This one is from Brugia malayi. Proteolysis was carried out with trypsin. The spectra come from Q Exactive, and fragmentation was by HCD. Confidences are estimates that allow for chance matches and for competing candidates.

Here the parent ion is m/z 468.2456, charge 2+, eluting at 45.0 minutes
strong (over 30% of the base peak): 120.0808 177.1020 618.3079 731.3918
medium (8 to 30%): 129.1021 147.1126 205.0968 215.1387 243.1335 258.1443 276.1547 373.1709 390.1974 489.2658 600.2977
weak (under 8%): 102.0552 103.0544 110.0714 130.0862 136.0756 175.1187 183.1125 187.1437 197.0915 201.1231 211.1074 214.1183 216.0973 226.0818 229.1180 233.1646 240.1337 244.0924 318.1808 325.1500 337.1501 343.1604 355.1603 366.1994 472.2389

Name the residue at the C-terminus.
Lysine, symbol K.

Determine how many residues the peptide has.
Length: 8 residues.

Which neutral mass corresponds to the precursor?
In daltons, 934.477, from (m/z − 1.00728) × 2.

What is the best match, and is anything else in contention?
1. GFIEVNEK	0.99

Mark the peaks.
imm E = 102.06, imm F = 120.08, y1-18 = 129.10, y1-17 = 130.09, y1 = 147.11, a2 = 177.10, int(EV-28) = 201.12, b2 = 205.10, int(EV-18) = 211.11, int(VN) = 214.12, int(IE-28) = 215.14, int(NE-28) = 216.10, int(NE-18) = 226.08, int(EV) = 229.12, int(IE) = 243.13, int(NE) = 244.09, y2-18 = 258.14, y2 = 276.15, b3 = 318.18, int(EVN-18) = 325.15, int(EVN) = 343.16, y6^2 = 366.20, y3-17 = 373.17, y3 = 390.20, y4-17 = 472.24, y4 = 489.27, y5-18 = 600.30, y5 = 618.31, y6 = 731.39

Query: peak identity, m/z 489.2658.
The identity of the m/z 489.2658 peak is y4: the last 4 residues (VNEK), charge 1+.